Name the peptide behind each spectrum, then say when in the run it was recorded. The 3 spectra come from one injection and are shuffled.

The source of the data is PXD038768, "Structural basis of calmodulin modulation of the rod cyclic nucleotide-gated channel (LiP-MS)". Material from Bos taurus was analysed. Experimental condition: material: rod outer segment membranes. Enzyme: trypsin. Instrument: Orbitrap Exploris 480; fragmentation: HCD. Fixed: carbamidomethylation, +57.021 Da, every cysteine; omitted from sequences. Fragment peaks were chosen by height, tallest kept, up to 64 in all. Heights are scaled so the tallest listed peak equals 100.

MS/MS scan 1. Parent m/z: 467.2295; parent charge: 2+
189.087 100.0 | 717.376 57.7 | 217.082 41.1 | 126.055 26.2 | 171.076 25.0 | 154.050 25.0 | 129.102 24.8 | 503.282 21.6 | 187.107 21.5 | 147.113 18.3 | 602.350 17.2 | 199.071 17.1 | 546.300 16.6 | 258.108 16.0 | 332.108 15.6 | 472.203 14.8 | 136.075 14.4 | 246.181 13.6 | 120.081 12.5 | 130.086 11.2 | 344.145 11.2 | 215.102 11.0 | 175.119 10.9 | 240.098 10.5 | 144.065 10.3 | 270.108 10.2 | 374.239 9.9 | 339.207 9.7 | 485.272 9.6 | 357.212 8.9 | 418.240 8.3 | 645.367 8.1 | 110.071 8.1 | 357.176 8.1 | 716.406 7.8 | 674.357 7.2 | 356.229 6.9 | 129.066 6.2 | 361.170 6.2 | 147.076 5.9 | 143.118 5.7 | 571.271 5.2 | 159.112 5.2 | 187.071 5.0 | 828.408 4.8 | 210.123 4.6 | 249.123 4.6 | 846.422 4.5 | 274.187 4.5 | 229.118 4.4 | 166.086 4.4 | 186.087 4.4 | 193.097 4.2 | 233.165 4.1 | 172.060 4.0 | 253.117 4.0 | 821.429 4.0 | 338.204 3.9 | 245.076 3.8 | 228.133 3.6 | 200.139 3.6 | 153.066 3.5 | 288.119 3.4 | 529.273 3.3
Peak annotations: 147.113 is y1 +K | 246.181 is y2 +V | 374.239 is y3 +Q | 503.282 is y4 +E | 602.350 is y5 +V | 717.376 is y6 +D | 846.422 is y7 +E | 217.082 is b2 +SE | 332.108 is b3 +D | 129.102 is y1-18 | 130.086 is y1-17 | 356.229 is y3-18 | 357.212 is y3-17 | 485.272 is y4-18 | 828.408 is y7-18 | 199.071 is b2-18 | 189.087 is a2 | 187.107 is int(DV-28) | 200.139 is int(QV-28) | 215.102 is int(DV) | 228.133 is int(QV) | 229.118 is int(VE) | 240.098 is int(EQ-18) | 245.076 is int(ED) | 258.108 is int(EQ) | 344.145 is int(EDV) | 357.176 is int(VEQ) | 472.203 is int(DVEQ)
Candidates, best first:
1. SEDVEQVK	secure
RT (min): 20.3

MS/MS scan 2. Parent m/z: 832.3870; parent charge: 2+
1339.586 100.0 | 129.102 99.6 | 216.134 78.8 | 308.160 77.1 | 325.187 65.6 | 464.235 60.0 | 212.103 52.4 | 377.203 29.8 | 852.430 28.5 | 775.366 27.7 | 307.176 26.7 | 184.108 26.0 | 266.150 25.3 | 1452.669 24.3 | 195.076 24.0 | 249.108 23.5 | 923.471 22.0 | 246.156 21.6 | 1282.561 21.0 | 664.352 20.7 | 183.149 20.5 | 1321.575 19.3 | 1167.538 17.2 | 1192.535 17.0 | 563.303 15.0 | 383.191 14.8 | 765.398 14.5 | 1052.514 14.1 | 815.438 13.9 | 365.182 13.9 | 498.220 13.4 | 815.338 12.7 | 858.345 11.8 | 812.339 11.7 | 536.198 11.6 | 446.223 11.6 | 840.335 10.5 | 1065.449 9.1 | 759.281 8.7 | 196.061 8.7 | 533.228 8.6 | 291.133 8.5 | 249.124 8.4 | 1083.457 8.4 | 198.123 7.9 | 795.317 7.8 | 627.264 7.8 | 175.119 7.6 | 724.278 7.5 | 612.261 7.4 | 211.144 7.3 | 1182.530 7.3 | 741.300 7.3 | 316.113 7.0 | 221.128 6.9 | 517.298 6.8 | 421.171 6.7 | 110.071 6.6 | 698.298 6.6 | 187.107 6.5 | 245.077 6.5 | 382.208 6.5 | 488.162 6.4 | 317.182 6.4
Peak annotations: 249.108 is y2 +TE | 377.203 is y3 +K | 464.235 is y4 +S | 563.303 is y5 +V | 664.352 is y6 +T | 765.398 is y7 +T | 852.430 is y8 +S | 923.471 is y9 +A | 1052.514 is y10 +E | 1167.538 is y11 +D | 1282.561 is y12 +D | 1339.586 is y13 +G | 1452.669 is y14 +L | 775.366 is y15(2+) +P | 212.103 is b2 +NP | 325.187 is b3 +L | 382.208 is b4 +G | 612.261 is b6 +DD | 741.300 is b7 +E | 812.339 is b8 +A | 446.223 is y4-18 | 1321.575 is y13-18 | 195.076 is b2-17 | 307.176 is b3-18 | 308.160 is b3-17 | 365.182 is b4-17 | 724.278 is b7-17 | 795.317 is b8-17 | 1083.457 is b11-18 | 1182.530 is b12-18 | 184.108 is a2 | 183.149 is int(PL-28) | 187.107 is int(VS) | 198.123 is int(SK-18) | 211.144 is int(PL) | 216.134 is int(SK) | 245.077 is int(DE) | 316.113 is int(DEA) | 317.182 is int(SKT) | 383.191 is int(PLGD) | 498.220 is int(PLGDD) | 627.264 is int(PLGDDE)
Candidates, best first:
1. NPLGDDEASTTVSKTE	secure
RT (min): 44.7

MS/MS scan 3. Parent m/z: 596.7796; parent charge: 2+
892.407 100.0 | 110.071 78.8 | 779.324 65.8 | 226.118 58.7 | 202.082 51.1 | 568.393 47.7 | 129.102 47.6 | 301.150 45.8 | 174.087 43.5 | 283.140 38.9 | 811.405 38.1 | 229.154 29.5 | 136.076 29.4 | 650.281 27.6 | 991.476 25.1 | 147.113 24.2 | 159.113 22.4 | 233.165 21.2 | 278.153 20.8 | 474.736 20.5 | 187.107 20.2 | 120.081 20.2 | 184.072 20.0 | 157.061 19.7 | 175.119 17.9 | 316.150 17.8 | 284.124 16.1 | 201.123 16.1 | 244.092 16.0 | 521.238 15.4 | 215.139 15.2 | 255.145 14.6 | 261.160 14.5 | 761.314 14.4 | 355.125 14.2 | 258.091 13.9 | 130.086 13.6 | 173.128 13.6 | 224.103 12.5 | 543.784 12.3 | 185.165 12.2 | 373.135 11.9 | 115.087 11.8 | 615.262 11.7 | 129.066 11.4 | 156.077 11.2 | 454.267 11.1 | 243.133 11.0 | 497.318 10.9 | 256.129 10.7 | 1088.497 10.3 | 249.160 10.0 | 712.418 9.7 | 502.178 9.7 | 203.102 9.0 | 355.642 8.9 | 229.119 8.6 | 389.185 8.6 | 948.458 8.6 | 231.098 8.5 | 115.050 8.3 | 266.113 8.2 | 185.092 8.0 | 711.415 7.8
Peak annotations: 147.113 is y1 +K | 278.153 is y2 +M | 521.238 is y4 +NE | 650.281 is y5 +E | 779.324 is y6 +E | 892.407 is y7 +I | 991.476 is y8 +V | 202.082 is b2 +NS | 301.150 is b3 +V | 129.102 is y1-18 | 130.086 is y1-17 | 389.185 is y3-18 | 761.314 is y6-18 | 184.072 is b2-18 | 283.140 is b3-18 | 284.124 is b3-17 | 174.087 is a2 | 355.125 is int(EEN-18) | 373.135 is int(EEN) | 502.178 is int(EENE)
Candidates, best first:
1. NSVIEENEMK	secure
RT (min): 39.6